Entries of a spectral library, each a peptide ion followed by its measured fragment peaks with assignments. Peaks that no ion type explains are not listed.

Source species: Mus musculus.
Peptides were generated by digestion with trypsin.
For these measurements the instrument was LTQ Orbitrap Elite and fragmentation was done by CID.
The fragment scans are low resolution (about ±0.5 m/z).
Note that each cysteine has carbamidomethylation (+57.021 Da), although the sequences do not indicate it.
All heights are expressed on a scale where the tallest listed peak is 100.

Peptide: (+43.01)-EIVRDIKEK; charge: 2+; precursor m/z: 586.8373
173.1 8 b1
258.3 41 a2
276.3 18 y2
286.2 41 b2
386.2 13 y3-H2O
404.3 8 y3
499.3 11 y4-H2O
517.3 62 y4
518.5 12 y4 13C
541.3 15 b4
542.5 5 b4 13C
578.1 94 parent-H2O++
656.3 100 b5
657.5 24 b5 13C
769.4 28 b6
880.5 10 b7-NH3
897.6 61 b7
898.5 35 b7 13C
1008.5 11 b8-H2O
1026.6 23 b8
1027.5 13 b8 13C
Chance of being right: 90%